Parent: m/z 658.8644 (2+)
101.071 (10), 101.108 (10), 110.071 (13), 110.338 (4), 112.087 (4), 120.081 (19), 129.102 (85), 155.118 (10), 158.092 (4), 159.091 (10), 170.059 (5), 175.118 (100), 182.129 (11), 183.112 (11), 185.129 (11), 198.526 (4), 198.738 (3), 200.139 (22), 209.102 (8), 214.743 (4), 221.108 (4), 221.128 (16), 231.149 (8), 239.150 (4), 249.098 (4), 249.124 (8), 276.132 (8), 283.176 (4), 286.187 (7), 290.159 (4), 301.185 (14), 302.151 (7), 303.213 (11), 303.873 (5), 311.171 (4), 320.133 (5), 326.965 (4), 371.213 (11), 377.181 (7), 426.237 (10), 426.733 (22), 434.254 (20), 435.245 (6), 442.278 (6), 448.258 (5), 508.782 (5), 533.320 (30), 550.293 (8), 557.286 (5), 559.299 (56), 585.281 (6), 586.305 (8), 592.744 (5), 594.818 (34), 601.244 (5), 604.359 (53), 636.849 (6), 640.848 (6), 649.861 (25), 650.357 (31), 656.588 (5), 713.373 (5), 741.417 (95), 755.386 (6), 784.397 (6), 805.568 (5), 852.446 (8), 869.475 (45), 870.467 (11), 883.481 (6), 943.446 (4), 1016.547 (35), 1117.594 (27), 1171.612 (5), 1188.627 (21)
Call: KATFQHAVMKR
Confidence in the match: 99%
Elemental formula: C58H97N19O14S
Intensity explained: 77%
Cleavages seen: 10 of 10
Precursor neutral mass: 1315.714 Da
Order taken from the database: none
Marked peaks: 101.071 Q immonium | 101.108 a1 | 110.071 H immonium | 112.087 R-NH3 immonium | 120.081 F immonium | 158.092 y1-NH3 | 175.118 y1 | 182.129 b2-H2O | 183.112 b2-NH3 | 200.139 b2 | 209.102 int. HA | 221.128 int. TF-CO | 249.124 int. TF | 276.132 int. FQ | 283.176 b3-H2O | 286.187 y2-NH3 | 301.185 b3 | 302.151 int. AVM | 303.213 y2 | 371.213 y6++ | 377.181 int. TFQ | 426.733 y7-NH3++ | 434.254 y3 | 435.245 y7++ | 448.258 b4 | 508.782 y8++ | 533.320 y4 | 550.293 y9-H2O++ | 559.299 y9++ | 586.305 y10-NH3++ | 594.818 y10++ | 604.359 y5 | 649.861 precursor-H2O++ | 650.357 precursor-NH3++ | 713.373 b6 | 741.417 y6 | 784.397 b7 | 852.446 y7-NH3 | 869.475 y7 | 883.481 b8 | 1016.547 y8 | 1117.594 y9 | 1171.612 y10-NH3 | 1188.627 y10

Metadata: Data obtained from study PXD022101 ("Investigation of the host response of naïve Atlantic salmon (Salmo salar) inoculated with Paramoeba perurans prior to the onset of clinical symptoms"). The origin of the sample is Salmo salar. Recorded for this sample: material: blood serum. The digestion used trypsin. Peptides were fragmented with HCD and the spectra were recorded on Q Exactive.